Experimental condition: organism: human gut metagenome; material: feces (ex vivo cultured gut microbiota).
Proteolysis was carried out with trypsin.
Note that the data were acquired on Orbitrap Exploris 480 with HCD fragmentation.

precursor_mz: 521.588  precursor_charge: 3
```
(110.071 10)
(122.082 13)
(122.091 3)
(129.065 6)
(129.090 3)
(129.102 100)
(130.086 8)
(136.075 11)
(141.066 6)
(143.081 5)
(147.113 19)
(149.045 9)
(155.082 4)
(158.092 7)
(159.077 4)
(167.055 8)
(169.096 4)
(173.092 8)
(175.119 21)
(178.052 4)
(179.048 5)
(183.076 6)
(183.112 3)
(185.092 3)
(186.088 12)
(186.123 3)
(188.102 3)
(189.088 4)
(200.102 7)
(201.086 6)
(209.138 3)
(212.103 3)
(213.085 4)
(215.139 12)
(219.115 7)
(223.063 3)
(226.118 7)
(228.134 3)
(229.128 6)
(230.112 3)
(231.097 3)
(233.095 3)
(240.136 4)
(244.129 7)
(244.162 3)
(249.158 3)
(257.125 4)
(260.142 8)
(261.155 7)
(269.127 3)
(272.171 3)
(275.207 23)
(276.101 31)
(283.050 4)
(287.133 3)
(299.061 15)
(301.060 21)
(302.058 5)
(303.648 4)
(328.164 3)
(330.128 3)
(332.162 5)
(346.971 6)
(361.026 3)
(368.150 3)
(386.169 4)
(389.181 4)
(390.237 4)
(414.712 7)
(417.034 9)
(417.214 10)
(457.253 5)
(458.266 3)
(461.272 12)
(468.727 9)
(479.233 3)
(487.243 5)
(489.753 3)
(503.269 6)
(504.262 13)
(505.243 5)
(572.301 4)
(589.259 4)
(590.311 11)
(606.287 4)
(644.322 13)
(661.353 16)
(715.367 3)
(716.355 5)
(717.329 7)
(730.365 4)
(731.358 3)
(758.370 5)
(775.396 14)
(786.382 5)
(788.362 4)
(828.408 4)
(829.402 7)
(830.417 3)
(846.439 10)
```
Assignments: 147.113 is y1; 275.207 is y2; 390.237 is y3; 461.272 is y4; 590.311 is y5; 661.353 is y6; 775.396 is y7; 846.439 is y8; 716.355 is y13²⁺; 260.142 is b2; 389.181 is b3; 589.259 is b5; 717.329 is b6; 788.362 is b7; 129.102 is y1-H2O; 130.086 is y1-NH3; 572.301 is y5-H2O; 644.322 is y6-NH3; 758.370 is y7-NH3; 828.408 is y8-H2O; 829.402 is y8-NH3; 414.712 is y8-H2O²⁺; 479.233 is y9-NH3²⁺; 186.088 is b3-H2O²⁺; 386.169 is b7-NH3²⁺; 257.125 is internal ANA; 330.128 is internal EEA
Best candidate: MKEEAQANAEADKK
Estimated probability: 99%
Other candidates: none
Mods: none; Formula: C63H107N19O25S; Monoisotopic mass: 1561.7406 Da; Cleavages seen: 12 of 13; Stretches of unproven order: E4-A5